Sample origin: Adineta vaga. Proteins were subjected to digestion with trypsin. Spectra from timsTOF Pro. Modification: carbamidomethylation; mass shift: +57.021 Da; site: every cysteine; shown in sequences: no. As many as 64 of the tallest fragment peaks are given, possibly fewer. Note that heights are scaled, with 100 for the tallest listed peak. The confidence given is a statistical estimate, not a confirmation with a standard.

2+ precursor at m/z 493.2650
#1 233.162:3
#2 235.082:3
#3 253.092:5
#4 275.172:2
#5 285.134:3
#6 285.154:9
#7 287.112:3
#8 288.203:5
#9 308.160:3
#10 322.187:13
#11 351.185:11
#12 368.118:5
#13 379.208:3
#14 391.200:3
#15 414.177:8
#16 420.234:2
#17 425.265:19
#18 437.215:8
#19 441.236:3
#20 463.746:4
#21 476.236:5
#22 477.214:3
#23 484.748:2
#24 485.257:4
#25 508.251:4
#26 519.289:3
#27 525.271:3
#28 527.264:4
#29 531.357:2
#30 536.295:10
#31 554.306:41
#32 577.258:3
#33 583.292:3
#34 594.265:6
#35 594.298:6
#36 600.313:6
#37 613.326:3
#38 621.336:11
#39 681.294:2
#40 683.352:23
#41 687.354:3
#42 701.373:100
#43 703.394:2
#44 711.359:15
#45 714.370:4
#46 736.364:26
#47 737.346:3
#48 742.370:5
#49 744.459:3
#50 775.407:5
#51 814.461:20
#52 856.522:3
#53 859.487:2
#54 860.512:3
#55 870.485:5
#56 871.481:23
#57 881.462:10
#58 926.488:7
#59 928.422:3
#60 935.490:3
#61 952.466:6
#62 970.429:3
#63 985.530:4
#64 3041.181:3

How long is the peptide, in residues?
8 amino acid residues.

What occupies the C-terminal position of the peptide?
The residue is arginine (R).

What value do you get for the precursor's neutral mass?
984.515 Da = 2 × (m/z − 1.00728).

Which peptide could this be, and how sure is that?
NGLFEHIR 0.99

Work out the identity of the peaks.
701.373 y5, 554.306 y4, 871.481 y7, 814.461 y6, 425.265 y3, 351.185 y5^2+, 536.295 y4-18, 285.154 b3, 414.177 internal FEH, 288.203 y2, 527.264 internal LFEH, 985.530 prec, 681.294 b6-17, 484.748 prec-17^2+

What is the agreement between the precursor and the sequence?
Compared with the calculated m/z (493.2643), the error amounts to +1.4 ppm.

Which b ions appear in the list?
b3.

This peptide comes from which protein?
fructokinase (JYZ213_LOCUS7730, A0A813W6M1, Adineta steineri), residues 243 to 250 (not unique: other genes encoding it, 6).

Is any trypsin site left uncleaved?
No missed cleavages.